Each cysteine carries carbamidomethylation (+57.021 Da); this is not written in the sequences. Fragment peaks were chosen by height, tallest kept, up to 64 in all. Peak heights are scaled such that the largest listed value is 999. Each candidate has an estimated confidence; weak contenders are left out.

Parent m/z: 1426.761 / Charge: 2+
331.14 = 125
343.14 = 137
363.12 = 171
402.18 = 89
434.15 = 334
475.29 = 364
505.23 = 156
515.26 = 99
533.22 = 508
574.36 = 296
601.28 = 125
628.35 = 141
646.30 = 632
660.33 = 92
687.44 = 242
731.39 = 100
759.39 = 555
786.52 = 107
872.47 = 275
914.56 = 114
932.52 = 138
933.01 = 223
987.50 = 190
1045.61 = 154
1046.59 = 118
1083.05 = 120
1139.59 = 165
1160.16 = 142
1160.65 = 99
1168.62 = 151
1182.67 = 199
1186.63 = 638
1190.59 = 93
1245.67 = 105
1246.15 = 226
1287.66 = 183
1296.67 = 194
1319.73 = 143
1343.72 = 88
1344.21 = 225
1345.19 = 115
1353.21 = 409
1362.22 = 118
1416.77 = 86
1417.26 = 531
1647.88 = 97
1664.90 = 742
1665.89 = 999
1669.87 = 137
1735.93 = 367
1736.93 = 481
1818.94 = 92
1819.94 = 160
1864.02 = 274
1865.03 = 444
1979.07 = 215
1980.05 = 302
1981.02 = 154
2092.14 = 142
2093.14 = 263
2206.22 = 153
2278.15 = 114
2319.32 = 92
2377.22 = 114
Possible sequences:
#1 MACAVLLLDKAPTFHHM(+15.99)QVLVNTVK | 90%
Elemental formula: C127H210N34O34S3; Matched intensity: 29%; Protein match: Vitellogenin (NEMVEDRAFT_v1g205229, A7S177); Taxon: Nematostella vectensis; Precursor neutral mass: 2851.507 Da; Residues whose order the peaks leave open: M1-C3, K10-A11, P12-K25
Ion assignments: 331.14 = int. CAV, 363.12 = b3+, 402.18 = int. ACAV, 434.15 = b4+, 505.23 = a5+, 533.22 = b5+, 646.30 = b6+, 731.39 = a7+, 759.39 = b7+, 872.47 = b8+, 987.50 = b9+, 1160.65 = y20++, 1168.62 = b11-H2O+, 1186.63 = b11+, 1345.19 = b24-NH3++, 1981.02 = y17+

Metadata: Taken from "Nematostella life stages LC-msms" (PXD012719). Sample from Nematostella vectensis. The digest was prepared with trypsin. Instrument = Q Exactive; fragmentation = HCD.